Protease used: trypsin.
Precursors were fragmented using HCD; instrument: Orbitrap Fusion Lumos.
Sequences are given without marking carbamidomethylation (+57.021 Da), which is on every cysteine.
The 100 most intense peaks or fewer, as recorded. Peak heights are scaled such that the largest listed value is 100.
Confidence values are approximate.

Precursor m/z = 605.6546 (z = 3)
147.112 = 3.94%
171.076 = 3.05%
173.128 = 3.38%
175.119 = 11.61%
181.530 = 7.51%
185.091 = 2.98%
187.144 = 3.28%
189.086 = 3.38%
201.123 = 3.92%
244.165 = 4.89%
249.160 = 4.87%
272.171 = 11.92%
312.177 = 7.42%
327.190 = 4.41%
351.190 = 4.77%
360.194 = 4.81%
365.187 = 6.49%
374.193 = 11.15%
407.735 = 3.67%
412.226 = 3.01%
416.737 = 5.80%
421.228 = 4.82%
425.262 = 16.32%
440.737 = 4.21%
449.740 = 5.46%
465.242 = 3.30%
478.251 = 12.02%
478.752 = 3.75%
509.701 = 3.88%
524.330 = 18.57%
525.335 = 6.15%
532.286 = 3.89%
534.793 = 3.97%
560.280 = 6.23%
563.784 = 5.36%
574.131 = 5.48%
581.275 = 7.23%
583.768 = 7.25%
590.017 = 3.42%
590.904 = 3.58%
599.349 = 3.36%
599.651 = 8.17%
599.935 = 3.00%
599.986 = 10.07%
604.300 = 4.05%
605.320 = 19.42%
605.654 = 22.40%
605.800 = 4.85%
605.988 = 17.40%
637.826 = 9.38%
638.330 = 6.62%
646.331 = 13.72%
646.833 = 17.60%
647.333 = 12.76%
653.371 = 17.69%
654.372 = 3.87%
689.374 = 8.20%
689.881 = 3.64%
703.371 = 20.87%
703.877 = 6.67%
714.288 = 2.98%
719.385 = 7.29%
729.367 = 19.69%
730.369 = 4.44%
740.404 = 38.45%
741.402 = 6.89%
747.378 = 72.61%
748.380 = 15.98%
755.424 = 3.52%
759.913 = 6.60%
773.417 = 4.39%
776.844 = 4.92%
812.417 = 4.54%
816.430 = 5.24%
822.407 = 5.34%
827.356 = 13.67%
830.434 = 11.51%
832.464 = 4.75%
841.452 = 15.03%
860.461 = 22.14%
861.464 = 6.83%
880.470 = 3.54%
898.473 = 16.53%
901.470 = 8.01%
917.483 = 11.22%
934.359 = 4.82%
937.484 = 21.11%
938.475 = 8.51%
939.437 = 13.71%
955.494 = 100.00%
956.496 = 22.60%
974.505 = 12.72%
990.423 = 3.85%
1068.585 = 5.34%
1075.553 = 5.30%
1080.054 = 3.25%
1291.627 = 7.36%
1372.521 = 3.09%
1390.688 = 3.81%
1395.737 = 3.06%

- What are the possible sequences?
  FRLDNTLGGTSEVIHR
Match probability: 99%

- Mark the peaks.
  955.494 y9, 747.378 b6, 740.404 y6, 956.496 y9 13C, 605.654 p(3+), 860.461 b7, 937.484 y9-18, 729.367 b6-18, 524.330 y4, 653.371 y5, 605.988 p(3+) 13C, 898.473 y8, 425.262 y3, 748.380 b6 13C, 841.452 y7, 646.331 b5, 974.505 b9, 478.251 y9(2+), 175.119 y1, 917.483 b8, 374.193 b6(2+), 599.986 p-18(3+) 13C, 938.475 y9-17, 599.651 p-18(3+), 312.177 y2, 1291.627 b12, 719.385 a6, 741.402 y6 13C, 861.464 b7 13C, 365.187 b6-18(2+), 525.335 y4 13C, 449.740 y8(2+), 1068.585 y10, 1075.553 b10, 421.228 y7(2+), 832.464 a7, 730.369 b6-18 13C, 327.190 y5(2+), 440.737 y8-18(2+), 534.793 y10(2+), 532.286 b4, 654.372 y5 13C, 1390.688 b13, 478.752 y9(2+) 13C, 880.470 y8-18, 189.086 internal-TS, 171.076 internal-TS-18, 412.226 y7-18(2+)